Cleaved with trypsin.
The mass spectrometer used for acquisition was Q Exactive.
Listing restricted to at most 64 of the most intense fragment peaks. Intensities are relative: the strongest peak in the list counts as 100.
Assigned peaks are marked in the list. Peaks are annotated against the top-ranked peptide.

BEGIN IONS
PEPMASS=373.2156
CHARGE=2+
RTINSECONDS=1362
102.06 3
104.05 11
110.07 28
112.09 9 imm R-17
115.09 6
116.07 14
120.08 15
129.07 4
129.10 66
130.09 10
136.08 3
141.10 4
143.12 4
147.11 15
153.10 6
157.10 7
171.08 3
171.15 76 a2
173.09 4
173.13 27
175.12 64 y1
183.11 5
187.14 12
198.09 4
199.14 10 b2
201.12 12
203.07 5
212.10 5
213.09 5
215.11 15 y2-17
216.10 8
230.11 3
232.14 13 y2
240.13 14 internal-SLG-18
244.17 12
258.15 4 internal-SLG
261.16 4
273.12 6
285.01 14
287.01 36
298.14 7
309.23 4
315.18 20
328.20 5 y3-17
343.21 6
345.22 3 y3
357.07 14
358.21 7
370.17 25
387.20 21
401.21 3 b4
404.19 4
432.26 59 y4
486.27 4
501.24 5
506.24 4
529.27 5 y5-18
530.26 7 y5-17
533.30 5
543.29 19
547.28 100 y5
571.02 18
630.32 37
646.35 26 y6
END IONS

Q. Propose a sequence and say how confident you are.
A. VVDSLGR
Certainty: very strong

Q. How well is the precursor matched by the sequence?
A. Against the calculated m/z of 373.2138, the error is +4.9 ppm.

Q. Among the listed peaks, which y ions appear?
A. y1, y2, y3, y4, y5 and y6.